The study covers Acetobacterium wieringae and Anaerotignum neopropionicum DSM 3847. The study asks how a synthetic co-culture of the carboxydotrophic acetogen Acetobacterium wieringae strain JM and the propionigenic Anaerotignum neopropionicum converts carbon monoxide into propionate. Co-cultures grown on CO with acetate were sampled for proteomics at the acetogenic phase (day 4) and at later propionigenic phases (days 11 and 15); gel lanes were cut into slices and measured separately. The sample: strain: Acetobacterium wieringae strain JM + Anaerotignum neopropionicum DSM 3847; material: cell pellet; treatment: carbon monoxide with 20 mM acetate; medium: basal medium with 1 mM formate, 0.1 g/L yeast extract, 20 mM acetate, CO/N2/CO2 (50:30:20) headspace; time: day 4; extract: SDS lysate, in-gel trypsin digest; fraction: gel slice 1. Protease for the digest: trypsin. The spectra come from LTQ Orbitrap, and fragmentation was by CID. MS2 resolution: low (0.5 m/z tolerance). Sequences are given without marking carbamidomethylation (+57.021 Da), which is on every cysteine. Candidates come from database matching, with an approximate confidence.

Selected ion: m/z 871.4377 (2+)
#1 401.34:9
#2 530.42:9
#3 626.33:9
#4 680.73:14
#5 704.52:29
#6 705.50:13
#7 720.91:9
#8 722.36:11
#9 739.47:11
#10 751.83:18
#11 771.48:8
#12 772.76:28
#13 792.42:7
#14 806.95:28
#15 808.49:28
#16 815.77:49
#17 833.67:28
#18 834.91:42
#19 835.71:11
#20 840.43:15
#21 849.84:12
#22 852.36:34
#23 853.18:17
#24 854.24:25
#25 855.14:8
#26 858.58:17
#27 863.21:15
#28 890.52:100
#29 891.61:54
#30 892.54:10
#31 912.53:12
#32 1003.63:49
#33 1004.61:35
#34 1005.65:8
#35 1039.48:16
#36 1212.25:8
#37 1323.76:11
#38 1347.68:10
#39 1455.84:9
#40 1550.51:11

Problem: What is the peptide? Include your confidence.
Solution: FTFDDIIGESSELLR
Est. probability: 99%
Alternative assignments: -

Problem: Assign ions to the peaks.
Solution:
* 401.34 = y3
* 530.42 = y4
* 626.33 = b5
* 704.52 = y6
* 705.50 = y6 13C
* 739.47 = b6
* 833.67 = y7
* 852.36 = b7
* 853.18 = b7 13C
* 890.52 = y8
* 891.61 = y8 13C
* 1003.63 = y9
* 1004.61 = y9 13C
* 1323.76 = b12-H2O

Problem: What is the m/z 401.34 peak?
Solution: Peak m/z 401.34 -> y3: the last 3 residues (LLR), charge 1+.

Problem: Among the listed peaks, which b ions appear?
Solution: b5, b6 and b7.